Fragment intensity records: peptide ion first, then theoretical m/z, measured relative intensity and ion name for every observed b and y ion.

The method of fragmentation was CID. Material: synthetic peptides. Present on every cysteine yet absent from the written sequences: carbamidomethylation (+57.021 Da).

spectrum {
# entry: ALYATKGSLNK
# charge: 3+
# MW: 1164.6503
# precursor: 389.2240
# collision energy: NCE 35
m/z (Th)	rel_int (%)	assignment
131.081	1	y2++
147.113	1	y1
185.128	9	b2
187.624	1	y3++
231.140	1	y4++
259.650	1	y5++
261.156	1	y2
323.698	1	y6++
324.689	1	b6++
348.192	1	b3
353.200	1	b7++
374.222	2	y7++
374.240	2	y3
409.740	8	y8++
419.229	1	b4
461.272	1	y4
491.272	100	y9++
510.280	1	b10++
518.293	1	y5
520.277	1	b5
547.814	3	y10++
646.388	1	y6
648.372	1	b6
705.393	1	b7
747.436	1	y7
792.425	1	b8
818.473	1	y8
905.509	1	b9
}

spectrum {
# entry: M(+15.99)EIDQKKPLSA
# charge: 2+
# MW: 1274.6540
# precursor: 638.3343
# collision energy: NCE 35
m/z (Th)	rel_int (%)	assignment
277.085	29	b2
290.171	2	y3
381.179	2	b6++
386.240	3	y7++
387.224	70	y4
390.169	100	b3
443.753	5	y8++
493.752	2	b8++
500.295	41	y9++
505.196	61	b4
515.319	72	y5
550.294	56	b9++
564.817	16	y10++
593.810	44	b10++
643.414	5	y6
}

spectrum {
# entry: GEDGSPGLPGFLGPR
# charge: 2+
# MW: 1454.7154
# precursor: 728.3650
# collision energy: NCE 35
m/z (Th)	rel_int (%)	assignment
272.172	1	y2
302.098	2	b3
329.193	4	y3
359.120	1	b4
372.214	1	y7++
442.277	3	y4
446.152	15	b5
457.266	1	y9++
505.793	19	y10++
543.205	2	b6
549.309	3	y11++
577.819	1	y12++
589.346	1	y5
600.226	1	b7
635.333	2	y13++
646.367	2	y6
713.310	40	b8
743.420	100	y7
810.363	1	b9
856.504	3	y8
867.384	1	b10
913.525	5	y9
1010.578	95	y10
1014.453	2	b11
1097.610	2	y11
1127.537	5	b12
1154.632	1	y12
1184.558	1	b13
1269.659	1	y13
1281.611	1	b14
}

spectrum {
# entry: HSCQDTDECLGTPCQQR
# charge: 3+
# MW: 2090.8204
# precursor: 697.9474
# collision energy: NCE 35
m/z (Th)	rel_int (%)	assignment
216.122	1	y3++
225.098	1	b2
257.097	1	b4++
296.137	1	y4++
303.178	4	y2
344.663	31	y5++
365.135	1	b6++
385.129	2	b3
395.187	9	y6++
422.648	1	b7++
423.698	10	y7++
431.236	7	y3
480.240	4	y8++
487.169	10	b8++
513.187	3	b4
560.255	4	y9++
567.185	15	b9++
591.267	16	y4
623.727	40	b10++
624.777	7	y10++
628.214	6	b5
652.238	19	b11++
682.290	2	y11++
688.320	100	y5
702.761	1	b12++
729.262	6	b6
732.814	1	y12++
751.288	1	b13++
789.367	10	y6
790.327	3	y13++
831.303	3	b14++
844.289	8	b7
846.389	36	y7
854.357	1	y14++
895.332	3	b15++
934.372	1	y15++
959.362	12	b16++
959.473	12	y8
973.332	13	b8
1119.503	1	y9
1133.362	18	b9
1246.446	15	b10
1248.546	2	y10
1303.468	4	b11
1404.516	12	b12
}

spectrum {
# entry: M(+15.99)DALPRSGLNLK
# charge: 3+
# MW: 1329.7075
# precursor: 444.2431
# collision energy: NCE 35
m/z (Th)	rel_int (%)	assignment
147.113	3	y1
187.624	1	y3++
244.166	1	y4++
260.197	3	y2
263.070	16	b2
272.676	1	y5++
316.192	1	y6++
334.107	14	b3
350.676	20	b6++
374.240	3	y3
394.192	6	b7++
394.243	6	y7++
442.769	6	y8++
479.245	1	b9++
487.324	1	y4
499.311	45	y9++
534.830	100	y10++
536.266	14	b10++
544.244	2	b5
544.345	2	y5
592.343	44	y11++
592.808	44	b11++
631.377	4	y6
1071.525	1	b10
}

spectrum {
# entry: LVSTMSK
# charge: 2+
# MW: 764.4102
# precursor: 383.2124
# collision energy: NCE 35
m/z (Th)	rel_int (%)	assignment
147.113	4	y1
213.160	31	b2
234.145	1	y2
277.136	1	y5++
300.192	2	b3
326.670	3	y6++
365.185	27	y3
401.239	6	b4
466.233	7	y4
532.280	3	b5
553.265	100	y5
619.312	2	b6
652.333	5	y6
}